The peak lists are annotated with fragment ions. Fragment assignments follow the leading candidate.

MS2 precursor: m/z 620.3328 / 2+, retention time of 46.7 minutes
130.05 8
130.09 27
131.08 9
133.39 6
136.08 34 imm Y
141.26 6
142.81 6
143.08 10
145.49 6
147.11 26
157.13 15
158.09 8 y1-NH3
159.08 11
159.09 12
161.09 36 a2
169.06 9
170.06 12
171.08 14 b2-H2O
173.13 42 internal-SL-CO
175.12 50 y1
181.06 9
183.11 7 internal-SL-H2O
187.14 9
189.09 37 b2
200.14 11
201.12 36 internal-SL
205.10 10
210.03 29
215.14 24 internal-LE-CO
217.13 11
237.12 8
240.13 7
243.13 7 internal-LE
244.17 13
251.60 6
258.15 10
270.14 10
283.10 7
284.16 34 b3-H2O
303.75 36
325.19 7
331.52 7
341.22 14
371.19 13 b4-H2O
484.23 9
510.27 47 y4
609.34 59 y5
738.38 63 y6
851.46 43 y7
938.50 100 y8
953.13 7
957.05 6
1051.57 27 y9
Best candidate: TSLSLEVATYR
Confidence: 99%
Alternative assignments: nothing close
Modifications: none
Monoisotopic mass: 1238.6507 Da
Mass error: +0.3 ppm
Backbone bonds with an ion: 7 of 10
From protein: Synemin (SYNM, A0A9L0S1K2)
Taxon: Equus caballus

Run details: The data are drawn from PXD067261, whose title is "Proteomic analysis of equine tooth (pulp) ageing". Sample source (organism): Equus caballus. Conditions of this sample: material: dental pulp of cheek tooth; extract: guanidine hydrochloride extract. Proteins were cut into peptides with trypsin. Instrument for these spectra: Q Exactive HF.